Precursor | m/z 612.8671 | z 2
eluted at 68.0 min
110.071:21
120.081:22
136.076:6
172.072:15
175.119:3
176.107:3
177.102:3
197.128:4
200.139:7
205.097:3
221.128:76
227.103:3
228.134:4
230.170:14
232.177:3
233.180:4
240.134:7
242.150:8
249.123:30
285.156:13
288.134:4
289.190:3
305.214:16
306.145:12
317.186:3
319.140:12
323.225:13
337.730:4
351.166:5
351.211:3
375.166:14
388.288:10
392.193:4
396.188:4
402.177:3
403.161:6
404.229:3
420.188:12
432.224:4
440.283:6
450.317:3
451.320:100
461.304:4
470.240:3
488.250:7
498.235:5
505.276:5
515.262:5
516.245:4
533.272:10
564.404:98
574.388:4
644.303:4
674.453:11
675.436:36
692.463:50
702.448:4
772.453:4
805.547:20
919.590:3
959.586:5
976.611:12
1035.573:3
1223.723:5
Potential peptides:
* TFGNLQLK[TMTpro] (confidence 99%)
Mods: a TMTpro tag on K8; Formula: C50[13C]7H94N12[15N]2O15; Calculated monoisotopic mass: 1223.7199 Da; Backbone bonds with an ion: 6 of 7; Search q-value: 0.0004; Protein match: Glutamate receptor ionotropic, NMDA 2B (Grin2b, Q00960); Residues: 969-976; Species: Rattus norvegicus; Observed mass: 1223.720 Da; Order not shown by the fragments: T1-F2
Labelled peaks:
ion	m/z
immonium F	120.08
internal-GN	172.07
internal-FG-CO	177.10
internal-NL-CO	200.14
internal-FG	205.10
a_2	221.13
internal-NL	228.13
internal-LQ	242.15
b_2	249.12
internal-GNL	285.16
b_3-H2O	288.13
tag ion	305.21
b_3	306.15
internal-FGN	319.14
a_4	392.19
b_4-H2O	402.18
b_4-NH3	403.16
b_4	420.19
internal-FGNL	432.22
y_1	451.32
a_5	505.28
b_5-H2O	515.26
b_5-NH3	516.25
b_5	533.27
y_2	564.40
b_6-NH3	644.30
y_3-H2O	674.45
y_3-NH3	675.44
y_3	692.46
y_4	805.55
y_5	919.59
y_6-NH3	959.59
y_6	976.61

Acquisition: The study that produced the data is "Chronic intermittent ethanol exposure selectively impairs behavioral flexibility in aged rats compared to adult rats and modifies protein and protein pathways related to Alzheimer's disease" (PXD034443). Sample: Rattus norvegicus. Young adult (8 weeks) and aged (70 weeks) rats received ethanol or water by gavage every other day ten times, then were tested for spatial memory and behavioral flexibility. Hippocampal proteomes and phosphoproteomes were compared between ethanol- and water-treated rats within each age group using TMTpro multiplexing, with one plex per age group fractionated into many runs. Sample conditions: material: hippocampus; time: young adult (8 weeks old at start); tmt mix: ethanol gavage and water gavage rats; fraction: 6. Digestion was done with trypsin. Spectra were acquired on Q Exactive HF.